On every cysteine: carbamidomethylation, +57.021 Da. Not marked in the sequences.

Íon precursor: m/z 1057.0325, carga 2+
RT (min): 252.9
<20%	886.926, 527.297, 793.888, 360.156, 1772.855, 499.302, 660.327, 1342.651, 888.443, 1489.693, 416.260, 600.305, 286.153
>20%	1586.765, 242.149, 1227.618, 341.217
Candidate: LQVWPFDPLELDEDQLR
Probability: 99%
Molecular formula: C97H145N23O30 | Explained intensity: 99% | Cleavages seen: 8 of 16 | Species: Pseudomonas putida
Fragment assignments: 242.149 b2, 286.153 VW internal, 341.217 b3, 360.156 PFD internal, 416.260 y3, 499.302 a4, 527.297 b4, 660.327 y5, 793.888 y13++, 886.926 y14++, 888.443 y7, 1227.618 y10, 1342.651 y11, 1586.765 y13, 1772.855 y14

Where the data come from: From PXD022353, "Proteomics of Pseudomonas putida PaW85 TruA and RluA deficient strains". Species sampled: Pseudomonas putida KT2440. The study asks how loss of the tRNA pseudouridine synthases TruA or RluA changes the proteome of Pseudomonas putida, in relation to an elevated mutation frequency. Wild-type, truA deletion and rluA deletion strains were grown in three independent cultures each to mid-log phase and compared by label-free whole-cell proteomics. Recorded for this sample: strain: PaW85 (KT2440 isogenic); material: whole cells; genotype: wild type; medium: M9 glucose + casamino acids; time: mid-log phase. The proteins had been digested by trypsin. The mass spectrometer used for acquisition was LTQ Orbitrap XL.